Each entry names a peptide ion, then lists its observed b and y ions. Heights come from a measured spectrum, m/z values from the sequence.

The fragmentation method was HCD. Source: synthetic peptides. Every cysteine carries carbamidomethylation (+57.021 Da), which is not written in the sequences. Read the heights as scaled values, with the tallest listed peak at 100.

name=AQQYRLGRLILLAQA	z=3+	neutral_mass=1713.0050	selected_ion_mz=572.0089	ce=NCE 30
[812.99] 27 = b14^2+ | [757.96] 9 = y13^2+ | [748.96] 100 = b13^2+ | [713.44] 98 = b12^2+ | [656.90] 54 = b11^2+ |
[600.35] 8 = b10^2+ | [487.27] 1 = b8^2+ | [218.11] 7 = y2 | [200.10] 21 = b2

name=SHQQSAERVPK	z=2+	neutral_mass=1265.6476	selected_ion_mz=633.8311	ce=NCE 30
[1023.50] 28 = b9 | [924.43] 5 = b8 | [914.51] 36 = y8 | [786.45] 25 = y7 | [768.33] 4 = b7 |
[699.41] 10 = y6 | [590.32] 19 = y10^2+ | [560.78] 3 = b10^2+ | [521.79] 13 = y9^2+ | [512.25] 21 = b9^2+ |
[499.34] 10 = y4 | [481.22] 10 = b4 | [462.72] 15 = b8^2+ | [353.16] 25 = b3 | [244.17] 36 = y2 |
[225.10] 100 = b2 | [147.11] 11 = y1

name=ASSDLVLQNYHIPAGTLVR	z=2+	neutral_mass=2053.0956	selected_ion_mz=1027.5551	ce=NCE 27
[1481.82] 14 = y13 | [1368.74] 19 = y12 | [1341.68] 51 = b12 | [1240.68] 17 = y11 | [1228.60] 20 = b11 |
[1126.64] 17 = y10 | [1091.54] 13 = b10 | [963.57] 19 = y9 | [826.51] 22 = y8 | [814.43] 11 = b8 |
[790.95] 11 = y14^2+ | [741.41] 20 = y13^2+ | [713.43] 100 = y7 | [573.29] 14 = b6 | [474.22] 8 = b5 |
[175.12] 15 = y1

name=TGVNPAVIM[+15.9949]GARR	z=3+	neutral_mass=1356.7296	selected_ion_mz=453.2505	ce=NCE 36
[719.40] 8 = y6 | [628.85] 12 = y12^2+ | [606.31] 10 = y5 | [600.34] 9 = y11^2+ | [550.80] 33 = y10^2+ |
[493.78] 100 = y9^2+ | [459.28] 20 = y4 | [445.26] 33 = y8^2+ | [409.74] 16 = y7^2+ | [372.19] 9 = b4 |
[360.20] 11 = y6^2+ | [258.14] 35 = b3 | [175.12] 96 = y1 | [159.08] 90 = b2